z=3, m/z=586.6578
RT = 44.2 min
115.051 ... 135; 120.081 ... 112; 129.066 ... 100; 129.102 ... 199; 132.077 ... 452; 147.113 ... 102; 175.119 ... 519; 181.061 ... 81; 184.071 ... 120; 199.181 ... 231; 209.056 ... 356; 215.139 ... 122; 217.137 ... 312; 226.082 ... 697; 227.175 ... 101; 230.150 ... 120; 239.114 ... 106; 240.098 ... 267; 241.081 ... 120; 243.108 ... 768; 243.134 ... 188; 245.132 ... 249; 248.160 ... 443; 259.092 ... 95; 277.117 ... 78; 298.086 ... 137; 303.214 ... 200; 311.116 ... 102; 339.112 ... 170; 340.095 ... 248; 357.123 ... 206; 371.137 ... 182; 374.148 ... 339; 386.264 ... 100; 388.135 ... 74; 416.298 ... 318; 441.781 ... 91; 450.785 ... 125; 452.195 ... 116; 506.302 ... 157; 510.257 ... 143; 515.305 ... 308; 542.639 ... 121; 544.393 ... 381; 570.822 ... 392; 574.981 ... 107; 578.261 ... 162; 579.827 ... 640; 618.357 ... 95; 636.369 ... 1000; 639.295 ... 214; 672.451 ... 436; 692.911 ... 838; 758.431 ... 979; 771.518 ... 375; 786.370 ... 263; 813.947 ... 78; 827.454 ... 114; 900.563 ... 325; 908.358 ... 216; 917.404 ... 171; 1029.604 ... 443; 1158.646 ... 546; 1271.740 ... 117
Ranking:
1. NQMLIEEEVQKLKR: 99%
Monoisotopic mass: 1756.9506 Da; Mass error: +0.6 ppm; Protein's organism: Homo sapiens; Measured neutral mass: 1756.952 Da
Annotated peaks:
115.051 ... 135 <?>; 120.081 ... 112 <?>; 129.066 ... 100 <?>; 129.102 ... 199 <?>; 132.077 ... 452 <?>; 147.113 ... 102 <?>; 175.119 ... 519 <y1>; 181.061 ... 81 <?>; 184.071 ... 120 <?>; 199.181 ... 231 <int(LI-28)>; 209.056 ... 356 <?>; 215.139 ... 122 <int(IE-28)>; 217.137 ... 312 <int(ML-28)>; 226.082 ... 697 <b2-17>; 227.175 ... 101 <int(LI)>; 230.150 ... 120 <?>; 239.114 ... 106 <?>; 240.098 ... 267 <?>; 241.081 ... 120 <int(EE-18)>; 243.108 ... 768 <b2>; 243.134 ... 188 <int(IE)>; 245.132 ... 249 <int(ML)>; 248.160 ... 443 <?>; 259.092 ... 95 <int(EE)>; 277.117 ... 78 <?>; 298.086 ... 137 <?>; 303.214 ... 200 <y2>; 311.116 ... 102 <?>; 339.112 ... 170 <?>; 340.095 ... 248 <?>; 357.123 ... 206 <b3-17>; 371.137 ... 182 <?>; 374.148 ... 339 <b3>; 386.264 ... 100 <y6(2+)>; 388.135 ... 74 <int(EEE)>; 416.298 ... 318 <y3>; 441.781 ... 91 <y7-18(2+)>; 450.785 ... 125 <y7(2+)>; 452.195 ... 116 <?>; 506.302 ... 157 <y8-18(2+)>; 510.257 ... 143 <?>; 515.305 ... 308 <y8(2+)>; 542.639 ... 121 <?>; 544.393 ... 381 <y4>; 570.822 ... 392 <y9-18(2+)>; 574.981 ... 107 <?>; 578.261 ... 162 <?>; 579.827 ... 640 <y9(2+)>; 618.357 ... 95 <?>; 636.369 ... 1000 <y10(2+)>; 639.295 ... 214 <?>; 672.451 ... 436 <y5>; 692.911 ... 838 <y11(2+)>; 758.431 ... 979 <y12(2+)>; 771.518 ... 375 <y6>; 786.370 ... 263 <?>; 813.947 ... 78 <y13-17(2+)>; 827.454 ... 114 <?>; 900.563 ... 325 <y7>; 908.358 ... 216 <?>; 917.404 ... 171 <?>; 1029.604 ... 443 <y8>; 1158.646 ... 546 <y9>; 1271.740 ... 117 <y10>
Probably co-isolated: QQMFEFDTK (2+), giving y1 147.11, y2 248.16, y4 510.26, y5 639.30, y6 786.37, y7 917.40

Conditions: Sampled organism(s): Homo sapiens. The digestion used trypsin. The fragments were produced by HCD.